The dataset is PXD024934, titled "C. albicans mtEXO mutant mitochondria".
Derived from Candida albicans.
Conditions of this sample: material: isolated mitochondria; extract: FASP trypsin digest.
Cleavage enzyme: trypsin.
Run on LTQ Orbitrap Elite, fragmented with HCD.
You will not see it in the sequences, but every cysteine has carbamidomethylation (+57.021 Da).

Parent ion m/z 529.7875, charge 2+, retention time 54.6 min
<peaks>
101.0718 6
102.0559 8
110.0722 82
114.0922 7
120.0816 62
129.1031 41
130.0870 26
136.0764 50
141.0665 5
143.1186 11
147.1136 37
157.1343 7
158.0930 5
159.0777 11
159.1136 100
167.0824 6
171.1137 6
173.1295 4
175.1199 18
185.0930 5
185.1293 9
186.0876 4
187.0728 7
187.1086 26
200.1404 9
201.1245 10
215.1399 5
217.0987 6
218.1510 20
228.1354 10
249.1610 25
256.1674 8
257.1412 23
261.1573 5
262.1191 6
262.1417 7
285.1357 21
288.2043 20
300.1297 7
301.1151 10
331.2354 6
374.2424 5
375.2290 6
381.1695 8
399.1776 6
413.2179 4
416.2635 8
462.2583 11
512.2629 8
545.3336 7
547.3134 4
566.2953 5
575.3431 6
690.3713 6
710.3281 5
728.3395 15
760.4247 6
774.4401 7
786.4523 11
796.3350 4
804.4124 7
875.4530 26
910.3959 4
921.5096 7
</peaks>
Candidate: HFNISEIAK
Confidence: very strong
Modified residues: none | Chemical formula: C48H75N13O14 | Calculated mass: 1057.5556 Da | Precursor error: +4.5 ppm | Matched intensity: 44% | Backbone bonds with an ion: 7 of 8 | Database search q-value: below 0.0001 | Protein: Adenylate kinase isoenzyme 6 homolog HBR1 (HBR1, Q8TG40)
Explained peaks: 147.1136 = y1; 218.1510 = y2; 331.2354 = y3; 547.3134 = y5; 774.4401 = y7; 921.5096 = y8; 285.1357 = b2; 399.1776 = b3; 512.2629 = b4; 728.3395 = b6; 129.1031 = y1-18; 130.0870 = y1-17; 200.1404 = y2-18; 201.1245 = y2-17; 381.1695 = b3-18; 710.3281 = b6-18; 257.1412 = a2; 102.0559 = Imm-E; 110.0722 = Imm-H; 120.0816 = Imm-F